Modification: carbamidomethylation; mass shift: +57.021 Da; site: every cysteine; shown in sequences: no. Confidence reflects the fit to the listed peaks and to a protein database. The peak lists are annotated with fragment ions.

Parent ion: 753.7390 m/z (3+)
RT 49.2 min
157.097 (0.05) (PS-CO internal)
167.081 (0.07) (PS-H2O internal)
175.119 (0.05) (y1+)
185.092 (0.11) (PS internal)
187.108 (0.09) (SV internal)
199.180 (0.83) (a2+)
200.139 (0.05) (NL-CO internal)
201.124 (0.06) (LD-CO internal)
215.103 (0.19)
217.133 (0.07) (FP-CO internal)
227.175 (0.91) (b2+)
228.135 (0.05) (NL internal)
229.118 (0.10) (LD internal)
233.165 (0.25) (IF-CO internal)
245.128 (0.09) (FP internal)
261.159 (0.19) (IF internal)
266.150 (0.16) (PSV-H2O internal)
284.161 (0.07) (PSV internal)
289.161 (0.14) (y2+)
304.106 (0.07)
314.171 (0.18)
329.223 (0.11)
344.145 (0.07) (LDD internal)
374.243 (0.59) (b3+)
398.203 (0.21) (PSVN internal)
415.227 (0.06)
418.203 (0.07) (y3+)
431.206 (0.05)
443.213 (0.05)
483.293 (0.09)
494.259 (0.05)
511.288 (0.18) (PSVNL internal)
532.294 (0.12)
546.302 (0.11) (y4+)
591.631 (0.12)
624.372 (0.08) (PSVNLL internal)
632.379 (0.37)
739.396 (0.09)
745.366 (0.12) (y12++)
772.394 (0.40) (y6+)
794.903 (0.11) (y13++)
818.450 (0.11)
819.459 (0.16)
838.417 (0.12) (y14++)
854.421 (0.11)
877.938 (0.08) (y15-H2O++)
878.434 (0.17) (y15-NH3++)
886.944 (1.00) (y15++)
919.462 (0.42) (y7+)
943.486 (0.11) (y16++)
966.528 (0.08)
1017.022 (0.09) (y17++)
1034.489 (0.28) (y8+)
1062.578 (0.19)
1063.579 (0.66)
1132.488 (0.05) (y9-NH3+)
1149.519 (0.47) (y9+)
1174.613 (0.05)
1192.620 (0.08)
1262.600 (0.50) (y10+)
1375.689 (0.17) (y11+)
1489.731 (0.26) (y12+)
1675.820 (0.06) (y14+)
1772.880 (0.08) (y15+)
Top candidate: IIFLPSVNLLDDFPEKENR
Reliability: firm
Formula: C104H163N25O31
Theoretical neutral mass: 2258.1947 Da
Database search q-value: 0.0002
Observed mass: 2258.195 Da
Likely co-fragmented peptide: VDVEPFWPGLFAK [z=2] - b2+ = 215.103, b3+ = 314.171, b4+ = 443.213, y6+ = 632.379, y7+ = 818.450, y9+ = 1062.578

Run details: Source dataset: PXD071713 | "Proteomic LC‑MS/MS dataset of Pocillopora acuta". The sample is from Pocillopora acuta. Pools of 10 larvae extracted with TFA and neutralised with Tris, reduced (TCEP), alkylated (chloroacetamide), trypsin-digested and C18-desalted. NanoLC on CSH C18 with a 45 min gradient, Q Exactive HF, positive ESI, Top20 DDA. Sample details: material: whole larvae (pool of 10); time: stage 4 settler. The proteins were cleaved with trypsin. Fragmentation by HCD; spectra measured on Q Exactive HF.